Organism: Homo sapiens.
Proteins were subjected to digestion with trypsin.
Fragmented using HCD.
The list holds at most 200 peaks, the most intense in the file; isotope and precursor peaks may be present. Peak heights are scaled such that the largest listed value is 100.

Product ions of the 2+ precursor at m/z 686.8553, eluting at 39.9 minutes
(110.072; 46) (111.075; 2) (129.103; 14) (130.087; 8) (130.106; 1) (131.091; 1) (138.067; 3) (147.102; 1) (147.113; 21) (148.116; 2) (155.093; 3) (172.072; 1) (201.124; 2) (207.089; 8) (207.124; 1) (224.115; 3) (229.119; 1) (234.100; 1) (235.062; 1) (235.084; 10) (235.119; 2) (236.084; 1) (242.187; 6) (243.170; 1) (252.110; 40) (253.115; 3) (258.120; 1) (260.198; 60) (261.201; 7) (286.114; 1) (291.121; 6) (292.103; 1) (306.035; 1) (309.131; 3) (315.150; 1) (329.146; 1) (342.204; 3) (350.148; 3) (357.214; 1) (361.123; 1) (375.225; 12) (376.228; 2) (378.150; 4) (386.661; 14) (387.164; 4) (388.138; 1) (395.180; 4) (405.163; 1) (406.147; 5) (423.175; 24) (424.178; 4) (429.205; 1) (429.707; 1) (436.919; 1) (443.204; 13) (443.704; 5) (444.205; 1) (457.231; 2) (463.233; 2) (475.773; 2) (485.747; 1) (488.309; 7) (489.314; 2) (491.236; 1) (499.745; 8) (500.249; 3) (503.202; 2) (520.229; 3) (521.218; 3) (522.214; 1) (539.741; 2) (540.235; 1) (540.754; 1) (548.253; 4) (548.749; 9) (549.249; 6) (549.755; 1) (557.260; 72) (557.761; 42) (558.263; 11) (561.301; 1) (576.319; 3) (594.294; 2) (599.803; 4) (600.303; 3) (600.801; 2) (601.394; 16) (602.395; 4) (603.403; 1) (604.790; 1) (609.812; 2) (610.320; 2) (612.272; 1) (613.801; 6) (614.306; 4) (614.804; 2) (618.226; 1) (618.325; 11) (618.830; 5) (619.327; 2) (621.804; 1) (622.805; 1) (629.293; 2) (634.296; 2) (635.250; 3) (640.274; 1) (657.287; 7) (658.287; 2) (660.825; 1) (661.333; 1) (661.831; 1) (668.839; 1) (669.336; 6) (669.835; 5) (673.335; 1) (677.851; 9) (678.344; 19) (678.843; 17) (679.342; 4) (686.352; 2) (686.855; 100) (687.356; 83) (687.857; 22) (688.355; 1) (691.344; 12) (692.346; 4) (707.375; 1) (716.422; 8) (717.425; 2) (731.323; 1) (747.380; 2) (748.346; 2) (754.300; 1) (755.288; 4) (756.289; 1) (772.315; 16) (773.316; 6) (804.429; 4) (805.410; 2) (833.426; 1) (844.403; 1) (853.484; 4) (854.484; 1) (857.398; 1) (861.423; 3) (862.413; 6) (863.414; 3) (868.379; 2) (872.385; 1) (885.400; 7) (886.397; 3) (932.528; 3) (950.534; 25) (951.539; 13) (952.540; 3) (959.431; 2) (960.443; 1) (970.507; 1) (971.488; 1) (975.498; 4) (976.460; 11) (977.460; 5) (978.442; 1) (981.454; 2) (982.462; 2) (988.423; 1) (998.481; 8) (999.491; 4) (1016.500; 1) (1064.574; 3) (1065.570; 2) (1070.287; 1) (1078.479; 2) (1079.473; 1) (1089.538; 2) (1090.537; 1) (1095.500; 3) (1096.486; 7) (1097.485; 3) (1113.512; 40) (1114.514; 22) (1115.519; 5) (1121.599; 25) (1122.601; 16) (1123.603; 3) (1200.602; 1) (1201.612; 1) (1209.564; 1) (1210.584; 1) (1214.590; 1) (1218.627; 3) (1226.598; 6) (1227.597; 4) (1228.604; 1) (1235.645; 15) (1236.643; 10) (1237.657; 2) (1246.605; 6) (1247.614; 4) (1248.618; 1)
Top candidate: HNGNPHDLLDIK
ID confidence: confident, 99%
Other contenders: none
Calculated mass: 1371.6895 Da
Mass error: +4.8 ppm
Explained intensity: 89%
Backbone bonds with an ion: 11 of 11
Order not shown by the fragments: none
Labelled peaks:
110.07  immonium H
111.08  immonium H isotope
129.10  y1-H2O
130.09  y1-NH3
130.11  y1-H2O isotope
131.09  y1-NH3 isotope
147.11  y1
148.12  y1 isotope
172.07  internal NG
201.12  internal DL-CO
207.12  internal PH-CO
224.12  a2
229.12  internal DL
234.10  b2-H2O
235.08  b2-NH3
235.12  internal PH
242.19  y2-H2O
243.17  y2-NH3
252.11  b2
253.12  b2 isotope
260.20  y2
261.20  y2 isotope
286.11  internal NGN
291.12  b3-H2O
292.10  b3-NH3
309.13  b3
329.15  b6++
342.20  internal DLL
350.15  internal PHD
357.21  y3-H2O
375.23  y3
376.23  y3 isotope
378.15  b7-NH3++
386.66  b7++
387.16  b7++ isotope
395.18  a4
405.16  b4-H2O
406.15  b4-NH3
423.18  b4
424.18  b4 isotope
443.20  b8++
443.70  b8++ isotope
444.21  b8++ 2nd isotope
457.23  internal DLLD
463.23  internal PHDL
475.77  y8++
488.31  y4
489.31  y4 isotope
491.24  b9-NH3++
499.75  b9++
500.25  b9++ isotope
503.20  b5-NH3
520.23  b5
548.25  b10-H2O++
548.75  b10-NH3++
549.25  b10-NH3++ isotope
549.76  b10-NH3++ 2nd isotope
557.26  b10++
557.76  b10++ isotope
558.26  b10++ 2nd isotope
561.30  y10++
576.32  internal PHDLL
601.39  y5
602.40  y5 isotope
603.40  y5 2nd isotope
604.79  b11-H2O++
609.81  y11-NH3++
613.80  b11++
614.31  b11++ isotope
614.80  b11++ 2nd isotope
618.33  y11++
618.83  y11++ isotope
619.33  y11++ 2nd isotope
629.29  a6
657.29  b6
658.29  b6 isotope
677.85  prec-H2O++
678.34  prec-NH3++
678.84  prec-NH3++ isotope
679.34  prec-NH3++ 2nd isotope
686.86  prec++
687.36  prec++ isotope
687.86  prec++ 2nd isotope
688.36  prec++ 3rd isotope
691.34  internal PHDLLD
692.35  internal PHDLLD isotope
716.42  y6
717.43  y6 isotope
754.30  b7-H2O
755.29  b7-NH3
756.29  b7-NH3 isotope
772.32  b7
773.32  b7 isotope
853.48  y7
854.48  y7 isotope
868.38  b8-NH3
885.40  b8
886.40  b8 isotope
932.53  y8-H2O
950.53  y8
951.54  y8 isotope
952.54  y8 2nd isotope
981.45  b9-NH3
982.46  b9-NH3 isotope
998.48  b9
999.49  b9 isotope
1064.57  y9
1065.57  y9 isotope
1095.50  b10-H2O
1096.49  b10-NH3
1097.49  b10-NH3 isotope
1113.51  b10
1114.51  b10 isotope
1115.52  b10 2nd isotope
1121.60  y10
1122.60  y10 isotope
1123.60  y10 2nd isotope
1209.56  b11-NH3
1218.63  y11-NH3
1226.60  b11
1227.60  b11 isotope
1228.60  b11 2nd isotope
1235.65  y11
1236.64  y11 isotope